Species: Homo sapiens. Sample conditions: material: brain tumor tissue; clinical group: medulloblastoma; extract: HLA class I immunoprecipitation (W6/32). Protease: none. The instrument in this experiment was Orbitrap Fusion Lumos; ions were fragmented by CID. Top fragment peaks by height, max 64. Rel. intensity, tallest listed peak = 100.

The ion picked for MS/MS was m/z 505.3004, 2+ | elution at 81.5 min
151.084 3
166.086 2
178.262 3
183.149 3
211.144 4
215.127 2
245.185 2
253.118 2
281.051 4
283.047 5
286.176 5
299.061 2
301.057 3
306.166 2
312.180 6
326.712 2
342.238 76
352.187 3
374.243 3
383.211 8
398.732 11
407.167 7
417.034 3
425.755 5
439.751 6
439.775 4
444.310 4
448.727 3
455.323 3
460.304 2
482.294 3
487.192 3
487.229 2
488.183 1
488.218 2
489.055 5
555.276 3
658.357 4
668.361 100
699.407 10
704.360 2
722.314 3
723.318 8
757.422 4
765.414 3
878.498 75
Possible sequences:
#1 LPDQTLPIL - 99%
Mods: none; Molecular formula: C47H80N10O14; Intensity explained: 65%; Backbone bonds with an ion: 5 of 8; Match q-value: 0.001; Protein match: Pumilio homolog 1 (PUM1, Q14671); Residues: 1018-1026; Organism: Homo sapiens; Precursor neutral mass: 1008.586 Da; Stretches of unproven order: L1-P2, D3-T5
What each peak is: 183.149 a2; 211.144 b2; 245.185 y2; 342.238 y3; 455.323 y4; 555.276 b5; 668.361 b6; 765.414 b7; 878.498 b8